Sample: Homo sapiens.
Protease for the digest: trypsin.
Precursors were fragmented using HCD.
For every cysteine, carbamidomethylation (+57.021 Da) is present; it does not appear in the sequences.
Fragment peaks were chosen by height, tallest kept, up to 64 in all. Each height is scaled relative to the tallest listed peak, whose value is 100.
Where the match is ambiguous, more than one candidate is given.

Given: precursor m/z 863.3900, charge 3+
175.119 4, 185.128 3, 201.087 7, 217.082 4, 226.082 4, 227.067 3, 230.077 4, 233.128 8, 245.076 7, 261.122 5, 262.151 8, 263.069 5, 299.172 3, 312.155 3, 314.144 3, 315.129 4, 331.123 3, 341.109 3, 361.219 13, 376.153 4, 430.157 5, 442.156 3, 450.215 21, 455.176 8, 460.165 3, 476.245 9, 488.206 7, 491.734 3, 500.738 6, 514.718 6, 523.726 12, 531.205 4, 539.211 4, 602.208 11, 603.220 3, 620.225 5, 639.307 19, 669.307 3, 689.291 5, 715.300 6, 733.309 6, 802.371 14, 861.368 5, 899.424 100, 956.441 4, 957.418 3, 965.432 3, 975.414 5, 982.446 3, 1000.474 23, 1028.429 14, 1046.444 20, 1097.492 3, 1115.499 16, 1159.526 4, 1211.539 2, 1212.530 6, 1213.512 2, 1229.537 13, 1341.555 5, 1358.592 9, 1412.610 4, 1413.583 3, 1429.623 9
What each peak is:
mz,ion
175.119,y1
262.151,y2
361.219,y3
476.245,y4
639.307,y5
802.371,y6
899.424,y7
450.215,y7^2
1000.474,y8
500.738,y8^2
1115.499,y9
1229.537,y10
1358.592,y11
1429.623,y12
245.076,b2
620.225,b5
733.309,b6
861.368,b7
975.414,b8
1046.444,b9
1159.526,b10
491.734,y8-H2O^2
1097.492,y9-H2O
1211.539,y10-H2O
1341.555,y11-NH3
227.067,b2-H2O
455.176,b4-H2O
602.208,b5-H2O
669.307,b6-CH4SO
715.300,b6-H2O
982.446,b9-CH4SO
1028.429,b9-H2O
217.082,a2
185.128,internal AL
201.087,internal AE
230.077,internal ND
233.128,internal PY-CO
261.122,internal PY
263.069,internal DM[+15.9949]
299.172,internal NAL
314.144,internal QNA
315.129,internal AEN
331.123,internal NDT
376.153,internal IDM[+15.9949]
430.157,internal AEND
460.165,internal ENDT
539.211,internal PYYD
Putative peptide: EDIDM[+15.9949]LQNALAENDTPYYDVSR, fairly confident, 90%
Modified residues: oxidation on M5 | Formula: C109H166N28O43S | Theoretical neutral mass: 2587.1384 Da | Intensity explained: 86% | Bond coverage: 18 of 21 | Taxon: Homo sapiens | Precursor neutral mass: 2587.148 Da